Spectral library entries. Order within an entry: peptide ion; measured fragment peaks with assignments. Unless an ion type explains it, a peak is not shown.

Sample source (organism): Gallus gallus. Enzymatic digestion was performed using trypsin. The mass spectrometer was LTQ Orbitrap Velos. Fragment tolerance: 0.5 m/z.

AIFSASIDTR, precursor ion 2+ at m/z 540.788
185.15 14 b_2+
276.08 22 y_2+
332.33 13 b_3+
391.34 24 y_3+ or a_4+
448.72 100 y_8++
472.24 18 b_5-H2O+
490.35 15 b_5+
504.35 45 y_4+
577.36 19 b_6+
591.49 67 y_5+
592.57 24 y_5+ M+1
662.42 40 y_6+
663.56 15 y_6+ M+1
749.44 47 y_7+
750.61 15 y_7+ M+1
896.55 78 y_8+
897.71 31 y_8+ M+1
Reliability: 99%

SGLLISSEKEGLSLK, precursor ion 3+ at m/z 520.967
258.16 14 b_3+
371.28 7 b_4+
473.19 15 y_13+++
484.45 6 b_5+
539.62 23 y_10++
595.97 62 y_11++
652.69 100 y_12++
709.34 27 y_13++
Reliability: 99%